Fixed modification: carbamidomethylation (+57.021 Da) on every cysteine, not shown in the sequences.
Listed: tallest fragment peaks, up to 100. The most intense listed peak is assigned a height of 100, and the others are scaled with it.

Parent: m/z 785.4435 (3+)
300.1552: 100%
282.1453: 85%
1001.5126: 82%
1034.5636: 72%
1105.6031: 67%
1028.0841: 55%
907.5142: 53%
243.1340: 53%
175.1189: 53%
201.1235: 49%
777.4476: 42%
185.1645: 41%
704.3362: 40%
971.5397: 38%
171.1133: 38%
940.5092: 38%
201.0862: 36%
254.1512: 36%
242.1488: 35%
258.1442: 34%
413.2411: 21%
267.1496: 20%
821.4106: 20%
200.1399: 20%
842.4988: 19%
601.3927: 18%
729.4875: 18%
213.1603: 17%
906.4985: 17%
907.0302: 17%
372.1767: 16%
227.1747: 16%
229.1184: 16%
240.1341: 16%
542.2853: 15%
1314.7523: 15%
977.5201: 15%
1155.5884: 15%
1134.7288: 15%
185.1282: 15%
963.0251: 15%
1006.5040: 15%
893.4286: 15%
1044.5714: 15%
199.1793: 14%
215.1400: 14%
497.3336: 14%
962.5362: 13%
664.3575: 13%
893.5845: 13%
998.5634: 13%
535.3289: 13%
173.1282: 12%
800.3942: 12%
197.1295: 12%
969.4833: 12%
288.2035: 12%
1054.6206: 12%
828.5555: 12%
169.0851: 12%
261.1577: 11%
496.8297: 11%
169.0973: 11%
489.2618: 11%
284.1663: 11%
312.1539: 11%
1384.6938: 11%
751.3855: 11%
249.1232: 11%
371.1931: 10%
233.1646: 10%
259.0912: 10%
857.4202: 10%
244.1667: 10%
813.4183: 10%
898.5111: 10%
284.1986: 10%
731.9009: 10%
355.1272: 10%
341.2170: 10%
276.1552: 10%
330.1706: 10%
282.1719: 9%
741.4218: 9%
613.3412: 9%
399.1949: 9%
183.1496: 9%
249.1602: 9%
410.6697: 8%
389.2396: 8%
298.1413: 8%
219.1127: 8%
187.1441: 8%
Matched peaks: 276.16 y2 +EK | 389.24 y3 +L | 601.39 y5 +VL | 729.49 y6 +K | 828.56 y7 +V | 1314.75 y11 | 842.50 y14++ +LQK | 971.54 y16++ +EE | 1028.08 y17++ +L | 201.09 b2 +[Acetyl]-AS | 300.16 b3 +V | 413.24 b4 +L | 542.29 b5 +E | 1155.59 b10 | 813.42 b14++ | 258.14 y2-H2O | 777.45 y13-NH3++ | 898.51 y15-NH3++ | 962.54 y16-H2O++ | 963.03 y16-NH3++ | 282.15 b3-H2O | 371.19 internal-ELQ | 372.18 internal-LEE
Best hit: [Acetyl]-ASVLEELQKDLEEVKVLLEK, 0.99
Modifications: acetylation on the N-terminus
Formula: C105H180N24O36
Bond coverage: 12 of 19
Protein match: Calcyclin-binding protein (Cacybp, Q9CXW3)
Position in protein: 2-21
Residues whose order the peaks leave open: A1-S2, L7-K9, L11-E13, V16-L17, E19-K20

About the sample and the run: The sample originates from Mus musculus. Sample conditions: material: whole brain; genotype: wild type (Grb2 fl/fl control). The protein sample was treated with trypsin for digestion. Recorded with HCD fragmentation (instrument: Q Exactive Plus).